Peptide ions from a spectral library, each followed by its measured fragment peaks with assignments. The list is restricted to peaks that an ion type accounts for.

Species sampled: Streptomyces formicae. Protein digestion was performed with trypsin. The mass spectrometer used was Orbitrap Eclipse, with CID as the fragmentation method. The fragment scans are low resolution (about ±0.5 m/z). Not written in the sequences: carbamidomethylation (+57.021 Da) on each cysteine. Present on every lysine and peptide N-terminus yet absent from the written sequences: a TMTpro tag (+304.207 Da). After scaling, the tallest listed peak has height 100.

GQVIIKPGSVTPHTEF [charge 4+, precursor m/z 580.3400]
> 295.1 4 "y2"
> 351.7 25 "b4^2+"
> 408.3 31 "b5^2+"
> 472.3 4 "b2-18"
> 490.4 7 "b2"
> 536.3 65 "y10^2+"
> 589.4 22 "b3"
> 624.6 100 "b6^2+"
> 630.3 3 "y5"
> 702.5 19 "b4"
> 703.5 4 "b4 iso1"
> 731.4 7 "y6"
> 732.5 4 "y6 iso1"
> 752.4 13 "y11^2+"
> 809.0 10 "y12^2+"
> 1071.5 55 "y10"
> 1072.5 18 "y10 iso1"
Posterior probability: 99%